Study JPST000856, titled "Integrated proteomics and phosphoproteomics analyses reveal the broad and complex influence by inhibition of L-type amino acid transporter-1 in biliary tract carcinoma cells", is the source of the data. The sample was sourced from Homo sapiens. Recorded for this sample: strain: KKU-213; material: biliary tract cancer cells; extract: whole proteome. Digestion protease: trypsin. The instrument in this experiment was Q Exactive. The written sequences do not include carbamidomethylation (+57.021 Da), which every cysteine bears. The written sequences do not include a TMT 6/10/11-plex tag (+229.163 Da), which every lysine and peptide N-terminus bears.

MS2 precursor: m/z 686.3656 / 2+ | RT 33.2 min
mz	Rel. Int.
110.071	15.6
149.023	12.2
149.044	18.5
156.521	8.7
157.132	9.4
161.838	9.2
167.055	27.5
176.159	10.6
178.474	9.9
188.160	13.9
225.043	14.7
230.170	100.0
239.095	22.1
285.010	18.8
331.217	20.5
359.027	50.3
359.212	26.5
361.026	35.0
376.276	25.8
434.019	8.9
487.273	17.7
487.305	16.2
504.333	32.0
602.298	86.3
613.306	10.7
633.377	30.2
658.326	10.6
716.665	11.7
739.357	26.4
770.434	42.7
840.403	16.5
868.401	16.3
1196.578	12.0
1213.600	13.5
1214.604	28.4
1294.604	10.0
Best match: EQDHEQK (near certain)
Modifications: only the fixed ones; Calculated mass: 1370.7196 Da; Precursor mass error: -2.1 ppm; Explained intensity: 56%; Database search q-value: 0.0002; Taxon: Homo sapiens; Observed mass: 1370.717 Da
Fragment assignments:
110.071 H immonium
230.170 tag ion
331.217 a1+
359.212 b1+
376.276 y1+
487.273 b2+
487.305 y2-NH3+
504.333 y2+
602.298 b3+
633.377 y3+
739.357 b4+
770.434 y4+
840.403 a5+
868.401 b5+